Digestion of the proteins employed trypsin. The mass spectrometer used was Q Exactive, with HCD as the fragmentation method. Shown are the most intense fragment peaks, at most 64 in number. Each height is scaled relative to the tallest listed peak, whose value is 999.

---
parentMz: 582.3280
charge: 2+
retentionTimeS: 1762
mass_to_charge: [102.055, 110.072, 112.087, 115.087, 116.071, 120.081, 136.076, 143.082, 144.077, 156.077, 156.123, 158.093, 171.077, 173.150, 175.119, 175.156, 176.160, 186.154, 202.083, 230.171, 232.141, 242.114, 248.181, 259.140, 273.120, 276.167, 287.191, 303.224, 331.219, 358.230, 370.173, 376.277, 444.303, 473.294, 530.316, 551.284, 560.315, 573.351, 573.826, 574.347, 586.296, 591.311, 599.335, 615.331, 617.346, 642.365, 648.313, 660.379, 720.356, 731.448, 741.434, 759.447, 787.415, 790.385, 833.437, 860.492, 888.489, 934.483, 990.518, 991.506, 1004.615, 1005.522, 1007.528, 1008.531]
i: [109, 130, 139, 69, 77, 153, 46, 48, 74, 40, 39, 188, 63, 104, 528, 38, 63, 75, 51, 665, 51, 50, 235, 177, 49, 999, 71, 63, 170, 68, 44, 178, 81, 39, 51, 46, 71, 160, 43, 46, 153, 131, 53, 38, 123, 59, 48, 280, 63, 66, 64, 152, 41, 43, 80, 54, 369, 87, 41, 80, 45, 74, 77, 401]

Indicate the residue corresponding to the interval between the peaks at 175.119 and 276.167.
They sit 101.048 apart, and that matches threonine (T) (residue mass 101.048).

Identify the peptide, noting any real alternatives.
1) [TMT6plex]-TIESVETR: 0.99

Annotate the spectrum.
175.119: y1+ +R
276.167: y2+ +T
591.311: y5+ +SVE
720.356: y6+ +E
833.437: y7+ +I
331.219: b1+ +[TMT6plex]-T
444.303: b2+ +I
573.351: b3+ +E
660.379: b4+ +S
759.447: b5+ +V
888.489: b6+ +E
158.093: y1-NH3+
259.140: y2-NH3+
642.365: b4-H2O+
741.434: b5-H2O+
303.224: a1+
731.448: a5+
860.492: a6+
102.055: imm. E
112.087: imm. R-NH3
230.171: whole tag

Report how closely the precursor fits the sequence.
theoretical_mz=582.3271; error=+1.5 ppm.

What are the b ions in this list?
b1, b2, b3, b4, b5 and b6.

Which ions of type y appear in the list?
y1, y2, y5, y6 and y7.

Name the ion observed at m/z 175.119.
At m/z 175.119 the ion is y1+, which denotes the last residue (R), charge 1+.